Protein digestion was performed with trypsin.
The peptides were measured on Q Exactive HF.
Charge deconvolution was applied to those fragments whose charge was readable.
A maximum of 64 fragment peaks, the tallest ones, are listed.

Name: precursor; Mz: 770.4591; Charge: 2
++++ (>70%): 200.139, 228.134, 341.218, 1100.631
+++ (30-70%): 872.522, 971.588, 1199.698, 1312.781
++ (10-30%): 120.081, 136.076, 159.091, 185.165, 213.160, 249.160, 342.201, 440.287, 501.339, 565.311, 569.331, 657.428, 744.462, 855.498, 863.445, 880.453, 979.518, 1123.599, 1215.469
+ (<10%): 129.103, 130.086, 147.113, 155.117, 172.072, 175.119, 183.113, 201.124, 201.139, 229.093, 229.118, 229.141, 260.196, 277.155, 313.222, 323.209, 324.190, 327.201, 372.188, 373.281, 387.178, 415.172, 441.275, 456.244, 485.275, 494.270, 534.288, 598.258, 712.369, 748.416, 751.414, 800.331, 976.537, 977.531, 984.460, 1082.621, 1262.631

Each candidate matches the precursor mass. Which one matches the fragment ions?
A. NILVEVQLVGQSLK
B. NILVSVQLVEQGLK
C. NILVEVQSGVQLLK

C. The b and y ion matches total 12 for A, 8 for B and 15 for C.

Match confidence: near certain, 99%
Identified fragments: {"147.113": "y1 +K", "260.196": "y2 +L", "373.281": "y3 +L", "501.339": "y4 +Q", "657.428": "y6 +GV", "744.462": "y7 +S", "872.522": "y8 +Q", "971.588": "y9 +V", "1100.631": "y10 +E", "1199.698": "y11 +V", "1312.781": "y12 +L", "228.134": "b2 +NI", "341.218": "b3 +L", "440.287": "b4 +V", "569.331": "b5 +E", "129.103": "y1-H2O", "130.086": "y1-NH3", "855.498": "y8-NH3", "1082.621": "y10-H2O", "323.209": "b3-H2O", "324.190": "b3-NH3", "200.139": "a2", "313.222": "a3", "185.165": "internal LV-CO", "201.124": "internal VE-CO", "213.160": "internal LV", "229.118": "internal VE", "342.201": "internal LVE", "372.188": "internal VQSG", "456.244": "internal VEVQ"}